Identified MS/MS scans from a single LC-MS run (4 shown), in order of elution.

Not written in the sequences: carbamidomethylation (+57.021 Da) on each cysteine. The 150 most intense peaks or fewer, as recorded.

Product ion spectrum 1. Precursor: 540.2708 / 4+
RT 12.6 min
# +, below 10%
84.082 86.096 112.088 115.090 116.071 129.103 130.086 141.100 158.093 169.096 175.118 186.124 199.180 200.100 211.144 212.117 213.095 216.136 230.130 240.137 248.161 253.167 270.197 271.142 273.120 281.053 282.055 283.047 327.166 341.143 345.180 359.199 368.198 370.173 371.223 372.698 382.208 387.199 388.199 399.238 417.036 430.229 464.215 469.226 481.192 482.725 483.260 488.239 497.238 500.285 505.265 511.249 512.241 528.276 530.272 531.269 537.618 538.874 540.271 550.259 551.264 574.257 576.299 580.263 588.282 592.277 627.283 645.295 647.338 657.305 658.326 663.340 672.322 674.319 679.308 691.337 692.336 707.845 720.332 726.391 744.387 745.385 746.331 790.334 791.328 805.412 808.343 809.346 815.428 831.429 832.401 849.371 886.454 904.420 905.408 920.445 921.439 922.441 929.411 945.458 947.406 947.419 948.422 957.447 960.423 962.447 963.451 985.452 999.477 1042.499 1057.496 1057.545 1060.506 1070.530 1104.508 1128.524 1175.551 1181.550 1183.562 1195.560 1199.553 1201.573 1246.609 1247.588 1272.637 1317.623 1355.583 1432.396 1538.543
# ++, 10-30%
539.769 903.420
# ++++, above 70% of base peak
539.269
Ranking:
  SKEGGDATKTEAPAAPAAQETK (0.99)
Protein match: Brain acid soluble protein 1 (BASP1, P80724)
Position in protein: 142-163
Order not shown by the fragments: S1-K2, G4-D6, K9-T10, Q19-E20, T21-K22
Peak assignments: 84.082 imm. K-17, 116.071 y2-17^2, 129.103 y1-18, 130.086 y1-17, 216.136 b2, 240.137 int APA, 248.161 y2, 271.142 int AAQ, 327.166 b3-18, 345.180 b3, 359.199 y3-18, 372.698 y7^2, 430.229 int KTEA, 483.260 y10-18^2, 488.239 b10^2, 497.238 int PAAQE, 505.265 y4, 540.271 p^4, 574.257 b6, 576.299 y5, 588.282 b12^2, 627.283 b7-18, 645.295 b7, 647.338 y6, 672.322 b14^2, 707.845 b15^2, 726.391 y7-18, 744.387 y7, 745.385 y7 isotope, 746.331 b8, 815.428 y8, 886.454 y9, 957.447 b10-18, 1104.508 b11, 1175.551 b12

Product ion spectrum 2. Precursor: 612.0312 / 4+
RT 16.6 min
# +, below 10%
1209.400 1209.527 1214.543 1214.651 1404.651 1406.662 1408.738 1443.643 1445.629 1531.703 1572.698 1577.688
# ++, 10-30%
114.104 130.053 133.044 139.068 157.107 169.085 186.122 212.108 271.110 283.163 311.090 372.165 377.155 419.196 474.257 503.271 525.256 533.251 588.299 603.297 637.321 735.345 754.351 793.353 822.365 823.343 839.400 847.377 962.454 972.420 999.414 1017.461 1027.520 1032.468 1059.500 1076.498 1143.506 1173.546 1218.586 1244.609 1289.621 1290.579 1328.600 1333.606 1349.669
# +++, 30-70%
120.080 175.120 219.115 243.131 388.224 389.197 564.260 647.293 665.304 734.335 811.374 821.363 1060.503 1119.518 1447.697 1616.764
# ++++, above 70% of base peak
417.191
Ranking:
  RMEFTSSCPNVSERNFDNVR (0.90)
Protein match: Beta-crystallin A3 (CRYBA1, P11843)
Position in protein: 45-64
Order not shown by the fragments: R1-E3, S7-C8, N10-S12, E13-D17, N18-V19
Peak assignments: 120.080 imm. F, 133.044 imm. C(cam), 157.107 y1-18, 175.120 y1, 243.131 y4-18^2, 388.224 y3, 389.197 a3, 417.191 b3, 525.256 y8^2, 564.260 b4, 647.293 b5-18, 665.304 b5, 734.335 b6-18, 735.345 b6-18 isotope, 821.363 b7-18, 822.365 b7-18 isotope, 847.377 y14^2, 999.414 b8, 1032.468 y8-17, 1119.518 y9-17, 1218.586 y10-17, 1349.669 y11

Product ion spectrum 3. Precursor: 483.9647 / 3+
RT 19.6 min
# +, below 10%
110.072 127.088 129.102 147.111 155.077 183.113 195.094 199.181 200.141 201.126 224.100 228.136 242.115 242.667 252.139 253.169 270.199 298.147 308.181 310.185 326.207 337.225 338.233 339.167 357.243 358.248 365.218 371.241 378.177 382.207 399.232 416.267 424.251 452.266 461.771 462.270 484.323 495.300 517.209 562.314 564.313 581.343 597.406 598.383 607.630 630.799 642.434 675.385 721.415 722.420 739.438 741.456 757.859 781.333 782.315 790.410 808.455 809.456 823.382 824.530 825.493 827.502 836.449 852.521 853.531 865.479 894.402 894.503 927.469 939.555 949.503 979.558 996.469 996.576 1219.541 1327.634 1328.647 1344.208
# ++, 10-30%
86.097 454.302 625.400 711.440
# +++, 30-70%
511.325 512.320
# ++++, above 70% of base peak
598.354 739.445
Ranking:
  LREILNISGPPLK (0.99)
Protein match: Cytosol aminopeptidase (LAP3, P00727)
Position in protein: 67-79
Order not shown by the fragments: L1-E3, P11-L12
Peak assignments: 86.097 imm. L/I, 127.088 b2-17^2, 129.102 y1-18, 147.111 y1, 200.141 int LN-28, 228.136 int LN, 242.115 int SGP, 253.169 b2-17, 339.167 int SGPP, 357.243 y3, 358.248 y3 isotope, 365.218 int GPPL, 371.241 a3, 382.207 b3-17, 399.232 b3, 454.302 y4, 461.771 b8-17^2, 484.323 a4, 495.300 b4-17, 511.325 y5, 512.320 b4, 597.406 a5, 598.354 y6, 625.400 b5, 711.440 y7, 722.420 b6-17, 739.445 b6, 808.455 y8-17, 809.456 y8-17 isotope, 824.530 a7, 825.493 y8, 852.521 b7, 853.531 b7 isotope, 939.555 b8, 979.558 b9-17, 996.576 b9

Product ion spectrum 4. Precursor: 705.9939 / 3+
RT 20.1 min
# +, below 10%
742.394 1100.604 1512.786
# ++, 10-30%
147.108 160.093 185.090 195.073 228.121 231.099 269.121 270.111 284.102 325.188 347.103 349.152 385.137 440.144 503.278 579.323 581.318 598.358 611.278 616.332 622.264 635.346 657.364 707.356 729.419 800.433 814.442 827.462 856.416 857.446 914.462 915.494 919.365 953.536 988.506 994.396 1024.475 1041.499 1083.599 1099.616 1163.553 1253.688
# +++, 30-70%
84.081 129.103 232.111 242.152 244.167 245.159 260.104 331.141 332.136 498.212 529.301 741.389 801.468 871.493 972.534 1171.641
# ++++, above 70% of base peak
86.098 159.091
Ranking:
  CVAVGESDGSIWNPDGIDPK (0.90)
Protein match: Glutamate dehydrogenase 1, mitochondrial (GLUD1, A0A140T871)
Position in protein: 330-349
Order not shown by the fragments: C1-V2, V4-I11, W12-N13, P14-D15, G16-D18, P19-K20
Peak assignments: 84.081 imm. K-17, 86.098 imm. L/I, 129.103 y1-18, 159.091 imm. W, 160.093 imm. W isotope, 232.111 a2, 244.167 y2, 260.104 b2, 270.111 int PDG, 331.141 b3, 529.301 y5, 741.389 y7, 742.394 y7 isotope, 1024.475 y9-17, 1041.499 y9

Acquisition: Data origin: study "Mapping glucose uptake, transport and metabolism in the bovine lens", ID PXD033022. Sample: Bos taurus. The study maps glucose uptake, transport and metabolism across regions of ex vivo cultured bovine lenses, using MALDI imaging of stable isotope-labelled glucose metabolites over incubation times. A gel-based proteomics arm detects glucose transporters (GLUTs) in micro-dissected epithelium and fibre cell regions of fresh lenses. Proteolytic enzyme: trypsin. The mass spectrometer was TripleTOF 5600.